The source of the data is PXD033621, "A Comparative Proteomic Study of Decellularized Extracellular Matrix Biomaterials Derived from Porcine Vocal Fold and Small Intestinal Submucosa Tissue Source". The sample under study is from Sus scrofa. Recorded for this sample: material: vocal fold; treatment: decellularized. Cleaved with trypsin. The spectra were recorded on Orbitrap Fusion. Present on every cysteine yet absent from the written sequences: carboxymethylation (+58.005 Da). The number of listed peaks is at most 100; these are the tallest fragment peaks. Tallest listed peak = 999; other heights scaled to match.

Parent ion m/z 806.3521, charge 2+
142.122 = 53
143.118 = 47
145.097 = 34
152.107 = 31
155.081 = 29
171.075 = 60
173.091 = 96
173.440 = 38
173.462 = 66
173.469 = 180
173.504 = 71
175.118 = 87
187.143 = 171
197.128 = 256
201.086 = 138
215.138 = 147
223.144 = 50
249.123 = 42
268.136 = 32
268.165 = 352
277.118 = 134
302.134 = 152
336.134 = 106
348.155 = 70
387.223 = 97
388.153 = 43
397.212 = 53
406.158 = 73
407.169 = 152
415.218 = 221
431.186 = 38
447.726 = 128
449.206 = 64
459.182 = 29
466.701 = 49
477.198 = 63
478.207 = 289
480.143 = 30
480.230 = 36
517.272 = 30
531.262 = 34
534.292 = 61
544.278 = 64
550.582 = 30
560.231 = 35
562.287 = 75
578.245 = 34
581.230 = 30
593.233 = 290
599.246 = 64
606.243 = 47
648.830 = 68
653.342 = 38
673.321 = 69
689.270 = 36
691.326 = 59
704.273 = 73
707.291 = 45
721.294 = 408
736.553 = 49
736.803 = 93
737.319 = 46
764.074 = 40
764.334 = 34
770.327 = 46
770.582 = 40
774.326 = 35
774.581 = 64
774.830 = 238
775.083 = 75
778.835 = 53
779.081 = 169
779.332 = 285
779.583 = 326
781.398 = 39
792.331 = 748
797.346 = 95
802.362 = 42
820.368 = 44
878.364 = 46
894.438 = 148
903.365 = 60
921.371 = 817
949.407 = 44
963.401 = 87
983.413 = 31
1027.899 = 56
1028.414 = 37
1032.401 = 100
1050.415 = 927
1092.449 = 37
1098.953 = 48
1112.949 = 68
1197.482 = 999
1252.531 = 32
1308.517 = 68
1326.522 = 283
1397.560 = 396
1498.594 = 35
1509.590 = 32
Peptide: LTAEFEEAQDAACR
Probability: 99%
Mods: only the fixed ones
Formula: C66H102N18O27S
Theoretical neutral mass: 1610.6883 Da
Error: +0.9 ppm
Matched intensity: 71%
Precursor neutral mass: 1610.690 Da
Order not shown by the fragments: none
Fragment annotation: {"145.097": "internal TA-CO", "155.081": "internal TA-H2O", "173.091": "internal TA", "175.118": "y1", "187.143": "a2", "197.128": "b2-H2O", "201.086": "internal AE", "215.138": "b2", "249.123": "internal EF-CO", "268.165": "b3-H2O", "277.118": "internal EF", "302.134": "internal TAE", "336.134": "y2", "348.155": "internal AEF", "387.223": "a4", "388.153": "y7-NH3(2+)", "397.212": "b4-H2O", "406.158": "internal EFE", "407.169": "y3", "415.218": "b4", "449.206": "internal TAEF", "477.198": "internal AEFE", "478.207": "y4", "534.292": "a5", "544.278": "b5-H2O", "562.287": "b5", "593.233": "y5", "599.246": "y10(2+)", "673.321": "b6-H2O", "691.326": "b6", "704.273": "y6-NH3", "721.294": "y6", "774.326": "y7-H2O", "792.331": "y7", "797.346": "precursor-H2O(2+)", "802.362": "b7-H2O", "820.368": "b7", "903.365": "y8-H2O", "921.371": "y8", "1032.401": "y9-H2O", "1050.415": "y9", "1197.482": "y10", "1308.517": "y11-H2O", "1326.522": "y11", "1397.560": "y12", "1498.594": "y13"}